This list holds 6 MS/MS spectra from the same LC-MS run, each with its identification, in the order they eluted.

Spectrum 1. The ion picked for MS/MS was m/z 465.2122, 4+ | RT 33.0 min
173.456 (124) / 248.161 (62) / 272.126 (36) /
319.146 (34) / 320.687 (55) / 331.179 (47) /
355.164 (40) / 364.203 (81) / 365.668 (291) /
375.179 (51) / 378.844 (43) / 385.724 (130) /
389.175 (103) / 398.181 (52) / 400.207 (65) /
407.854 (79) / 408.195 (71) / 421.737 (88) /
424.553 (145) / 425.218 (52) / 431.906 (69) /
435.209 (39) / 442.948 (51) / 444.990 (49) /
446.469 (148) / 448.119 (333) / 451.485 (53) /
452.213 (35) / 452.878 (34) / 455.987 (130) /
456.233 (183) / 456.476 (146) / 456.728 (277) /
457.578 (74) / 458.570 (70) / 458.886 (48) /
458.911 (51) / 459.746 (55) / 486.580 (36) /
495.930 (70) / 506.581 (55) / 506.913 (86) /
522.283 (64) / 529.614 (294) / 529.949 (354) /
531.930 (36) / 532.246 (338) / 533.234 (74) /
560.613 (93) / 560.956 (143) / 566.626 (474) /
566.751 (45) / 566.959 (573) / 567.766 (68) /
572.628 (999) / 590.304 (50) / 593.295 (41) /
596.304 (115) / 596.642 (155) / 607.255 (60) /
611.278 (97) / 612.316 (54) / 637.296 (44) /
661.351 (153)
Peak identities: 248.16 = y2+ +TK, 532.25 = y10++, 355.16 = y10+++, 567.77 = y11++ +A, 378.84 = y11+++, 611.28 = y12++ +S, 407.85 = y12+++, 319.15 = b5++, 398.18 = b7++ +SA, 425.22 = y4-NH3+, 389.18 = b7-H2O++
Putative peptide: KTDYESAGDNATYHGTK
Probability correct: 90%
Chemical formula: C78H116N22O31
Calculated monoisotopic mass: 1856.8177 Da
Taxon: Mus musculus

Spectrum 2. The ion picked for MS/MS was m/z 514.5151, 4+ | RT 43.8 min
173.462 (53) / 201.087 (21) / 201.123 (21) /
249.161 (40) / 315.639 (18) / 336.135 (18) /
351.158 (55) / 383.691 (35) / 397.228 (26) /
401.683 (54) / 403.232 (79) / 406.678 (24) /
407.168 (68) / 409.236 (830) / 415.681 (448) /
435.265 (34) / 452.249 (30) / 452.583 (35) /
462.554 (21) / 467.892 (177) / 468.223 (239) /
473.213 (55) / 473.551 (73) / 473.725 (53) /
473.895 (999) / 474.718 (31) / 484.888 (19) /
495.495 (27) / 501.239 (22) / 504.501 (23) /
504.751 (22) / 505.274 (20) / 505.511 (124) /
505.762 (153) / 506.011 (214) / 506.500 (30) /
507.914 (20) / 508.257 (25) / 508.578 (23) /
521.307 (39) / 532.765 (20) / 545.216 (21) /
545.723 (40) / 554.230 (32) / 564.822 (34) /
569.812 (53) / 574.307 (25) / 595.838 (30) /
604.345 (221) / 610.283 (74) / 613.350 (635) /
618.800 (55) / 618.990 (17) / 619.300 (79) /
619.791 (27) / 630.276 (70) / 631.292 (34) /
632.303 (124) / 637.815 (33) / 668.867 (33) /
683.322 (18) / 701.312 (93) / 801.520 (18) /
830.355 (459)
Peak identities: 435.27 = y8++, 521.31 = y10++ +TA, 564.82 = y11++ +S, 613.35 = y12++ +P, 409.24 = y12+++, 452.25 = y13+++ +E, 630.28 = b5+, 315.64 = b5++, 701.31 = b6+ +A, 351.16 = b6++, 830.36 = b7+ +E, 415.68 = b7++, 604.35 = y12-H2O++, 668.87 = y13-H2O++, 406.68 = b7-H2O++, 407.17 = b7-NH3++, 201.09 = internal EA, 452.58 = y13+++ iso1
Putative peptide: KENEEAEPSTAPGTPTLRK
Probability correct: 90%
Chemical formula: C86H143N25O33
Calculated monoisotopic mass: 2054.0280 Da
Taxon: Mus musculus

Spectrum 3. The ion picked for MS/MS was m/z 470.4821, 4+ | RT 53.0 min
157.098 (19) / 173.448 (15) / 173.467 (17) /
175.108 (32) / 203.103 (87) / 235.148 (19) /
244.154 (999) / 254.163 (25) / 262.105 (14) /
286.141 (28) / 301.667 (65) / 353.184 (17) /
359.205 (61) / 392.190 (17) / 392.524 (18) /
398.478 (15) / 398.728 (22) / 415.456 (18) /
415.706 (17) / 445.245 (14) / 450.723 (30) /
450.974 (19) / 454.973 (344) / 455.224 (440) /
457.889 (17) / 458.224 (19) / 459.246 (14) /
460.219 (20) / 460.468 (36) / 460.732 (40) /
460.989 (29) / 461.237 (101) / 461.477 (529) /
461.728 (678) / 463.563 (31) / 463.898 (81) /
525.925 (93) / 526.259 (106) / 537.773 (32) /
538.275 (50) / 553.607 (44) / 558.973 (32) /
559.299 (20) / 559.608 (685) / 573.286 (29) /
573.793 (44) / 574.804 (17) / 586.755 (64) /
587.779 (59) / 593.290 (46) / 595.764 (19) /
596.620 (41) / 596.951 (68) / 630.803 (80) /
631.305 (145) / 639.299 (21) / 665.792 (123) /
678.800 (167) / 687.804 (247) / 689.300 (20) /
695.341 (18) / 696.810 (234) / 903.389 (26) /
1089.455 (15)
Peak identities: 244.15 = y4++, 301.67 = y5++ +D, 587.78 = y10++, 392.19 = y10+++, 695.34 = y12++ +SK, 463.90 = y12+++, 525.93 = y13+++ +W, 559.61 = y14+++ +T, 593.29 = y15+++ +T, 203.10 = b2+ +TT, 353.18 = b6++, 639.30 = b11++, 696.81 = b12++ +D, 235.15 = y4-H2O++, 286.14 = b3-H2O+, 687.80 = b12-H2O++, 175.11 = a2+, 254.16 = internal PR, 392.52 = y10+++ iso1, 526.26 = y13+++ iso1
Putative peptide: TTTWSKPTMQDDPRSK
Probability correct: 90%
Chemical formula: C79H127N23O28S
Calculated monoisotopic mass: 1877.8942 Da
Taxon: Mus musculus

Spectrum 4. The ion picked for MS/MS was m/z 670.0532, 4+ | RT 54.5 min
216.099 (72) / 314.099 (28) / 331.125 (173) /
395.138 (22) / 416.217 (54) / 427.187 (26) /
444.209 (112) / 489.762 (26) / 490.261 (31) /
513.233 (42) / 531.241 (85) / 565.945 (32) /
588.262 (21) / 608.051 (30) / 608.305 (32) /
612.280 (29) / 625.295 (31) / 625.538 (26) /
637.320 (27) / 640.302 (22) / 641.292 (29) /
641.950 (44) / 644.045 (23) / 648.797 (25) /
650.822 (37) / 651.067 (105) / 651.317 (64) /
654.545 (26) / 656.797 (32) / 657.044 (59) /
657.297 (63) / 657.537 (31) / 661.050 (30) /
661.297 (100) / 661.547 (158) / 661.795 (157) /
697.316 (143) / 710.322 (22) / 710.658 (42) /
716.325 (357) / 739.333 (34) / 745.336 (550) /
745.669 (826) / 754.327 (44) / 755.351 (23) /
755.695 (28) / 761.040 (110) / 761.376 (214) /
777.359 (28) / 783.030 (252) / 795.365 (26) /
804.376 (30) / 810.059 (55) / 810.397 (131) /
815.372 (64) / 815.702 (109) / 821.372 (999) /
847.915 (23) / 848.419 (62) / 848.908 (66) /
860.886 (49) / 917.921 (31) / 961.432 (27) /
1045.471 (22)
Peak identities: 795.37 = y6+, 1045.47 = y8+ +SY, 754.33 = y12++, 860.89 = y15++ +GGV, 917.92 = y16++ +N, 612.28 = y16+++, 961.43 = y17++ +S, 641.29 = y17+++, 697.32 = y19+++ +PA, 716.33 = y20+++ +G, 745.34 = y21+++ +S, 783.03 = y22+++ +L, 821.37 = y23+++ +D, 216.10 = b2+ +SQ, 331.13 = b3+ +D, 444.21 = b4+ +L, 531.24 = b5+ +S, 588.26 = b6+ +G, 777.36 = y6-H2O+, 314.10 = b3-NH3+, 427.19 = b4-NH3+, 513.23 = b5-H2O+, 739.33 = b8-NH3+, 416.22 = a4+, 745.67 = y21+++ iso1
Putative peptide: SQDLSGPASNGGVSHTHSYEAQYER
Probability correct: 90%
Chemical formula: C111H165N35O43
Calculated monoisotopic mass: 2676.1800 Da
Taxon: Mus musculus

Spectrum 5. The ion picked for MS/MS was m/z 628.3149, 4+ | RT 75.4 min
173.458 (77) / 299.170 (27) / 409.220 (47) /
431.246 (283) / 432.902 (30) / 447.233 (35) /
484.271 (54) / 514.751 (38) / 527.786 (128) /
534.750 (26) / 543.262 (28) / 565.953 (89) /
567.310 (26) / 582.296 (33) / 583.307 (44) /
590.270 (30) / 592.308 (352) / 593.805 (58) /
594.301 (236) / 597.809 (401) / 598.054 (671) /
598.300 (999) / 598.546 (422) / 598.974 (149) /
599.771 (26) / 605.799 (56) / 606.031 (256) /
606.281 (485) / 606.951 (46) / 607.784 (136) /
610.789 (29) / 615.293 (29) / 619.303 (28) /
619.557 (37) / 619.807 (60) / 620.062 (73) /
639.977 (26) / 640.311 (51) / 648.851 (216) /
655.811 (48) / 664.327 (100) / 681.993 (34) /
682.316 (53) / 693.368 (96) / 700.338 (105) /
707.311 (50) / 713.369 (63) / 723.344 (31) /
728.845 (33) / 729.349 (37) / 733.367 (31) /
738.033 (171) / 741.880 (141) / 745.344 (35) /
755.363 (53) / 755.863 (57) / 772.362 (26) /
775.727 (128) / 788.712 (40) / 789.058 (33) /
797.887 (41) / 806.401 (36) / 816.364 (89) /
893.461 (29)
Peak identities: 484.27 = y9++, 527.79 = y10++ +S, 592.31 = y11++ +E, 648.85 = y12++ +I, 432.90 = y12+++, 713.37 = y13++ +E, 741.88 = y14++ +G, 806.40 = y15++ +E, 700.34 = y19+++, 738.03 = y20+++ +I, 775.73 = y21+++ +L, 299.17 = b3+ +ANL, 514.75 = b9++, 543.26 = b10++ +G, 607.78 = b11++ +E, 664.33 = b12++ +I, 728.85 = b13++ +E, 772.36 = b14++ +S, 583.31 = y11-H2O++, 733.37 = y14-NH3++, 797.89 = y15-NH3++, 534.75 = b10-NH3++, 655.81 = b12-NH3++, 729.35 = b13++ iso1
Putative peptide: ANLIRNGC(+57.02)EGEIESPASSTHVLR
Probability correct: 90%
Chemical formula: C103H172N34O37S
Calculated monoisotopic mass: 2509.2343 Da
Taxon: Mus musculus

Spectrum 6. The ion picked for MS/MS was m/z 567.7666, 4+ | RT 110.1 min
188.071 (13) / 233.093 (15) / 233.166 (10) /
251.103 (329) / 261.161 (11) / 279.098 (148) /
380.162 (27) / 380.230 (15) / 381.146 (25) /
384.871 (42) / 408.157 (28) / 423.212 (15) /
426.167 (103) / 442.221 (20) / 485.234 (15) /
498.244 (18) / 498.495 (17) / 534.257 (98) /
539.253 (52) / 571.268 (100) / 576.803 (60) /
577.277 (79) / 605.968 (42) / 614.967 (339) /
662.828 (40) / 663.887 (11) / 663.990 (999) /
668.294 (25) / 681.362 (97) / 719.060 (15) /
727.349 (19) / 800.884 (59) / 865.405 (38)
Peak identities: 576.80 = y9++, 384.87 = y9+++, 423.21 = y10+++ +D, 662.83 = y11++ +G, 442.22 = y11+++, 727.35 = y12++ +E, 485.23 = y12+++, 800.88 = y13++ +F, 534.26 = y13+++, 865.41 = y14++ +E, 577.28 = y14+++, 614.97 = y15+++ +L, 663.99 = y16+++ +F, 498.24 = y16++++, 279.10 = b2+ +DY, 426.17 = b3+ +F, 539.25 = b4+ +L, 668.29 = b5+ +E, 408.16 = b3-H2O+, 251.10 = a2+, 233.17 = internal FL-CO, 261.16 = internal FL, 498.50 = y16++++ iso1
Putative peptide: DYFLEFEGDPHC(+57.02)LRDVQK
Probability correct: 90%
Chemical formula: C101H146N26O32S
Calculated monoisotopic mass: 2267.0317 Da
Taxon: Mus musculus

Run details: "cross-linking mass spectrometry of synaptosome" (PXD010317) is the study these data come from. Species of origin: Mus musculus. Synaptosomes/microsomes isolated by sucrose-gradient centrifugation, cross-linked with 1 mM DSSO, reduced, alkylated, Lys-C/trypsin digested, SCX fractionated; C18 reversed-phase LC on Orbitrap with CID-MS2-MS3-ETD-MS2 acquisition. Sample conditions: run type: fraction series; strain: C57BL/6; material: cerebellum; extract: synaptosome fraction; treatment: DSSO cross-linking; fraction: SCX fraction 18. The peptides come from proteins digested with trypsin. Spectra were recorded on LTQ Orbitrap Elite using CID fragmentation.